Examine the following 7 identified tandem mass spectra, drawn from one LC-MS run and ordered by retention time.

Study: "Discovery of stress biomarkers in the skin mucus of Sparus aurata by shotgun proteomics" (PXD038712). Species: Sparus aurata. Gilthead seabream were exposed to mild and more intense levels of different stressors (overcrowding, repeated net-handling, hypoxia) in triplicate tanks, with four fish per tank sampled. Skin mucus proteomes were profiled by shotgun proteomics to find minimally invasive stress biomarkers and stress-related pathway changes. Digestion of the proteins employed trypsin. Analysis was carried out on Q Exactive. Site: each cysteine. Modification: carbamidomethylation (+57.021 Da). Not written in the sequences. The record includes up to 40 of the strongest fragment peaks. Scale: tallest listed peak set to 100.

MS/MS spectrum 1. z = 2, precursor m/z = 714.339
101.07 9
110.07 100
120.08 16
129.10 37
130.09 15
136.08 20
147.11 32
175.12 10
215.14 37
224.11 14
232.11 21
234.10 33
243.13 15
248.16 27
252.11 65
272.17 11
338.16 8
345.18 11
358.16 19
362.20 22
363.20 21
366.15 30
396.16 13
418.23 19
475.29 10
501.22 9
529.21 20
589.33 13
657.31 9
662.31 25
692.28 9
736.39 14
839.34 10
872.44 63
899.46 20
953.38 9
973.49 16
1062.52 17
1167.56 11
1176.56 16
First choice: GGHNYYFNLNTK
Estimated probability: 99%
Other contenders: n/a
Elemental formula: C65H90N18O19
Monoisotopic mass: 1426.6630 Da
Organism: Sparus aurata
Neutral mass: 1426.663 Da
Peaks accounted for:
* 110.07 = imm. H
* 120.08 = imm. F
* 129.10 = y(1)-H2O
* 130.09 = y(1)-NH3
* 136.08 = imm. Y
* 147.11 = y(1)
* 224.11 = a(3)
* 234.10 = b(3)-H2O
* 248.16 = y(2)
* 252.11 = b(3)
* 338.16 = a(4)
* 345.18 = y(3)-NH3
* 362.20 = y(3)
* 366.15 = b(4)
* 475.29 = y(4)
* 501.22 = a(5)
* 529.21 = b(5)
* 589.33 = y(5)
* 657.31 = y(10)++
* 692.28 = b(6)
* 736.39 = y(6)
* 839.34 = b(7)
* 899.46 = y(7)
* 953.38 = b(8)
* 1062.52 = y(8)
* 1176.56 = y(9)

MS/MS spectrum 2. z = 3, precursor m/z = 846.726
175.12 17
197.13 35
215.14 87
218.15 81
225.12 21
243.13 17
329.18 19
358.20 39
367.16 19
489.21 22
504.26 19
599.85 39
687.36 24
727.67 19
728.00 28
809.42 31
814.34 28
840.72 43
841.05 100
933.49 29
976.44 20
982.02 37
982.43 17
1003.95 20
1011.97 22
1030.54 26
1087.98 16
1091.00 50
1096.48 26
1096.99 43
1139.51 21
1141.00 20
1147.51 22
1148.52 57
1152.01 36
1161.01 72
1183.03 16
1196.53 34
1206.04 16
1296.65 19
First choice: ELDSAASTTERDRMQEELEEAK
Estimated probability: 90%
Other contenders: n/a
Elemental formula: C101H168N30O44S
Monoisotopic mass: 2537.1551 Da
Organism: Sparus aurata
Neutral mass: 2537.156 Da
Peaks accounted for:
* 215.14 = a(2)
* 218.15 = y(2)
* 225.12 = b(2)-H2O
* 243.13 = b(2)
* 329.18 = y(3)-H2O
* 727.67 = y(19)+++
* 728.00 = y(19)+++ 13C
* 840.72 = precursor-H2O+++
* 841.05 = precursor-NH3+++
* 1011.97 = y(17)++
* 1087.98 = b(19)-NH3++
* 1091.00 = y(19)++
* 1096.48 = b(19)++
* 1096.99 = b(19)++ 13C
* 1139.51 = y(20)-H2O++
* 1148.52 = y(20)++
* 1152.01 = b(20)-H2O++
* 1161.01 = b(20)++
* 1196.53 = b(21)++

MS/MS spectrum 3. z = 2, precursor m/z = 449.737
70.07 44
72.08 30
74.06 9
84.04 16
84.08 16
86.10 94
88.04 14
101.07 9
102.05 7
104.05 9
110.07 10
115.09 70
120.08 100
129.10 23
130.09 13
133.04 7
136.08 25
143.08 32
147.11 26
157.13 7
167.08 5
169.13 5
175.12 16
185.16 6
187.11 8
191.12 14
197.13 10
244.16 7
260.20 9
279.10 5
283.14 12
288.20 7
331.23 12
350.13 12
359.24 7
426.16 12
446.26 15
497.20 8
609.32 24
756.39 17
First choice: AAFYDALK
Estimated probability: 99%
Other contenders: n/a
Elemental formula: C43H63N9O12
Monoisotopic mass: 897.4596 Da
Organism: Sparus aurata
Neutral mass: 897.459 Da
Peaks accounted for:
* 84.08 = imm. K-NH3
* 86.10 = imm. L/I
* 88.04 = imm. D
* 115.09 = a(2)
* 120.08 = imm. F
* 129.10 = y(1)-H2O
* 130.09 = y(1)-NH3
* 136.08 = imm. Y
* 143.08 = b(2)
* 147.11 = y(1)
* 260.20 = y(2)
* 279.10 = int YD
* 331.23 = y(3)
* 350.13 = int YDA
* 426.16 = int FYD
* 446.26 = y(4)
* 497.20 = int AFYD
* 609.32 = y(5)
* 756.39 = y(6)

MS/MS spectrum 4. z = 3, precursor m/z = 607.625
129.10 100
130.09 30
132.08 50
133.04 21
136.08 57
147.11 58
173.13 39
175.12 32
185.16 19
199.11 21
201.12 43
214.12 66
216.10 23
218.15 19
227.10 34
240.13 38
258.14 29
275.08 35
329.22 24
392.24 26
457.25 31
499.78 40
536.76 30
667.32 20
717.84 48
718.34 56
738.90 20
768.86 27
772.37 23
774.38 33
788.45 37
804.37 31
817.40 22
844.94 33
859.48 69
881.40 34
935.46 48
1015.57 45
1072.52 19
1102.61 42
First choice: GGVASGFQHVVTNDM(ox)SAK
Estimated probability: 90%
Other contenders: n/a
Elemental formula: C76H121N23O27S
Monoisotopic mass: 1819.8523 Da
Organism: Sparus aurata
Neutral mass: 1819.853 Da
Peaks accounted for:
* 129.10 = y(1)-H2O
* 130.09 = y(1)-NH3
* 147.11 = y(1)
* 201.12 = y(2)-NH3
* 214.12 = b(3)
* 216.10 = int ASG
* 218.15 = y(2)
* 240.13 = int VAS-H2O
* 258.14 = int VAS
* 768.86 = y(14)++
* 772.37 = y(15)-CH4SO++
* 804.37 = y(15)++
* 817.40 = y(8)-CH4SO
* 881.40 = y(8)

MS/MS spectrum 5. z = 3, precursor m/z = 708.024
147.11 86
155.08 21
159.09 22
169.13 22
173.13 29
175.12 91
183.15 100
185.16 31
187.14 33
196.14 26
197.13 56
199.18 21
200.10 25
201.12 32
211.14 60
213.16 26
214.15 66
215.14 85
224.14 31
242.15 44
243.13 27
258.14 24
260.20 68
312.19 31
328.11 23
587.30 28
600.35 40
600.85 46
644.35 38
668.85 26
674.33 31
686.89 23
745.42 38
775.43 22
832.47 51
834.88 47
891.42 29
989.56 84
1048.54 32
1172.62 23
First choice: QLVILEEEHEDISPDDLK
Estimated probability: 90%
Other contenders: n/a
Elemental formula: C92H148N22O35
Monoisotopic mass: 2121.0477 Da
Organism: Sparus aurata
Neutral mass: 2121.050 Da
Peaks accounted for:
* 147.11 = y(1)
* 214.15 = a(2)
* 224.14 = b(2)-H2O
* 242.15 = b(2)
* 260.20 = y(2)
* 328.11 = int PDD
* 587.30 = y(5)
* 674.33 = y(6)
* 834.88 = y(14)++
* 891.42 = y(15)++

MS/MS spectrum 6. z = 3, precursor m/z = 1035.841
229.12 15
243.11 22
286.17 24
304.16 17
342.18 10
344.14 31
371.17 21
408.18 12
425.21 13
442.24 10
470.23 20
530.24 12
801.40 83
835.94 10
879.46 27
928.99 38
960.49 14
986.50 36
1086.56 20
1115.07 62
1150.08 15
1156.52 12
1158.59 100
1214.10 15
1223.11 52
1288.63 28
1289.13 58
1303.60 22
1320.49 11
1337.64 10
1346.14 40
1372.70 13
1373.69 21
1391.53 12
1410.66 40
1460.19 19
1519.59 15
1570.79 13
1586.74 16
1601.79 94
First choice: SVVEDMESGTVDVSAARPGSQSISGLLEER
Estimated probability: 90%
Other contenders: n/a
Elemental formula: C127H213N37O51S
Monoisotopic mass: 3104.4932 Da
Organism: Sparus aurata
Neutral mass: 3104.501 Da
Peaks accounted for:
* 229.12 = int VE
* 286.17 = b(3)
* 304.16 = y(2)
* 344.14 = int VED
* 530.24 = b(5)
* 835.94 = y(16)++
* 879.46 = y(17)++
* 928.99 = y(18)++
* 986.50 = y(19)++
* 1086.56 = y(21)++
* 1115.07 = y(22)++
* 1150.08 = y(23)-NH3++
* 1158.59 = y(23)++
* 1214.10 = y(24)-H2O++
* 1223.11 = y(24)++
* 1288.63 = y(25)++
* 1289.13 = y(25)++ 13C
* 1337.64 = y(26)-NH3++
* 1346.14 = y(26)++
* 1372.70 = y(13)
* 1373.69 = y(13) 13C
* 1410.66 = y(27)++
* 1460.19 = y(28)++

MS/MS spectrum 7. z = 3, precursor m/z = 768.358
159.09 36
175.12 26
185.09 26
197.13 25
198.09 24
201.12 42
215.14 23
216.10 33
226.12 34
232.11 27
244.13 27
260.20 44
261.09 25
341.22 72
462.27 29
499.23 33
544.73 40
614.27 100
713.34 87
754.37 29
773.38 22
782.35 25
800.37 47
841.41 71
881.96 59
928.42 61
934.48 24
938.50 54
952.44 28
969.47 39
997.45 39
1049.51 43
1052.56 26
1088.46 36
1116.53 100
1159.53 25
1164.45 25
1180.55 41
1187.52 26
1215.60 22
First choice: CRAPEVSQCVFQSYEAMLK
Estimated probability: 99%
Other contenders: n/a
Elemental formula: C98H155N27O31S3
Monoisotopic mass: 2302.0544 Da
Organism: Sparus aurata
Neutral mass: 2302.052 Da
Peaks accounted for:
* 198.09 = int SQ-H2O
* 216.10 = int SQ
* 260.20 = y(2)
* 462.27 = y(4)
* 544.73 = b(9)++
* 614.27 = b(5)
* 713.34 = b(6)
* 754.37 = y(6)
* 782.35 = b(7)-H2O
* 800.37 = b(7)
* 841.41 = y(7)
* 928.42 = b(8)
* 952.44 = y(8)-NH3
* 969.47 = y(8)
* 1088.46 = b(9)
* 1116.53 = y(9)
* 1159.53 = a(10)
* 1187.52 = b(10)
* 1215.60 = y(10)